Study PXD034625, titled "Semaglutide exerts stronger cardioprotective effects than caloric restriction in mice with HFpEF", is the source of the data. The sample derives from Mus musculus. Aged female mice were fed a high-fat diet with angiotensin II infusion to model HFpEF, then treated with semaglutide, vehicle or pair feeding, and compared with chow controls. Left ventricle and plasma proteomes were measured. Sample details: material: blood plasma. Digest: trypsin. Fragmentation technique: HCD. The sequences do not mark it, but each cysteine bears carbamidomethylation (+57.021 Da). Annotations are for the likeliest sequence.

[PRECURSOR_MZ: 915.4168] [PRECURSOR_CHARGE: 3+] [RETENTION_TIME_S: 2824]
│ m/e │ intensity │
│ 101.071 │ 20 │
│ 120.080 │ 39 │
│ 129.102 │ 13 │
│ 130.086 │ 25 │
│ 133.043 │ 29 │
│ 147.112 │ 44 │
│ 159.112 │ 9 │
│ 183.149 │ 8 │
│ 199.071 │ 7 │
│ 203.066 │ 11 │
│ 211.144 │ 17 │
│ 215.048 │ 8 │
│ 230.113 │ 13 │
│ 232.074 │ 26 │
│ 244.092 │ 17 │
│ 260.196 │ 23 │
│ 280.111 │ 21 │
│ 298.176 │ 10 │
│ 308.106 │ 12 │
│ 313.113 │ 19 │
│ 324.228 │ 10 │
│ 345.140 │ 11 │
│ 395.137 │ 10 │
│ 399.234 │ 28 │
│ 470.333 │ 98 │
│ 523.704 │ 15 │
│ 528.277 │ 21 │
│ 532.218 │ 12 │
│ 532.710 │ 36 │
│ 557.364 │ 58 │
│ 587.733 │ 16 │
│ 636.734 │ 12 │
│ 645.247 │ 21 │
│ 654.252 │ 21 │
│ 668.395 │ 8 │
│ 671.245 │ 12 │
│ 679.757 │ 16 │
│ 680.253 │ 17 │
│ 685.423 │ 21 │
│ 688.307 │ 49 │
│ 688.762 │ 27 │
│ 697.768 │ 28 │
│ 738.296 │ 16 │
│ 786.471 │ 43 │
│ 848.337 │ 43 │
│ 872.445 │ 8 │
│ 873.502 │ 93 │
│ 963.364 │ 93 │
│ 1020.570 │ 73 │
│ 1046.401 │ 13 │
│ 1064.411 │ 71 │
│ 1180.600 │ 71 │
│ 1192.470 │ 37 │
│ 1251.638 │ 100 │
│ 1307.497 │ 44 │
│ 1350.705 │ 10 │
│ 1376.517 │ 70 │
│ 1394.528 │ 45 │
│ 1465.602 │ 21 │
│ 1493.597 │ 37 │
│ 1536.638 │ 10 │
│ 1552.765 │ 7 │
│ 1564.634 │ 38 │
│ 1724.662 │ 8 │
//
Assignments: y1 +K = 147.11, y2 +L = 260.20, y4 +PL = 470.33, y5 +S = 557.36, y6 +Q = 685.42, y7 +T = 786.47, y8 +S = 873.50, y9 +F = 1020.57, y10 +C = 1180.60, y11 +A = 1251.64, y12 +V = 1350.71, y14 +DS = 1552.77, b3 +[+27.9949]-TLR = 399.23, b4 +E = 528.28, b5 +C = 688.31, b6 +C = 848.34, b7 +D = 963.36, b8 +T = 1064.41, b8++ = 532.71, b9 +Q = 1192.47, b10 +D = 1307.50, b10++ = 654.25, b11 +S = 1394.53, b11++ = 697.77, b12 +V = 1493.60, b13 +A = 1564.63, b14 +C = 1724.66, y1-H2O = 129.10, y1-NH3 = 130.09, y6-NH3 = 668.40, b8-H2O = 1046.40, b8-H2O++ = 523.70, b9-H2O++ = 587.73, b10-H2O++ = 645.25, b11-H2O = 1376.52, b11-H2O++ = 688.76, b12-H2O++ = 738.30, a12 = 1465.60, a13 = 1536.64, internal PL-CO = 183.15, internal DS = 203.07, internal PL = 211.14, internal TQ = 230.11, internal AC = 232.07, internal QD = 244.09, internal CF-CO = 280.11, internal SPL = 298.18, internal CF = 308.11, internal PLL = 324.23, internal DTQ = 345.14, internal CFS = 395.14, Imm-Q = 101.07, Imm-F = 120.08, Imm-C(cam) = 133.04
Peptide: [+27.9949]-TLRECCDTQDSVACFSTQSPLLK (prob. 0.80); alternatively T[+27.9949]LRECCDTQDSVACFSTQSPLLK (prob. 0.05)
Neutral mass: 2743.229 Da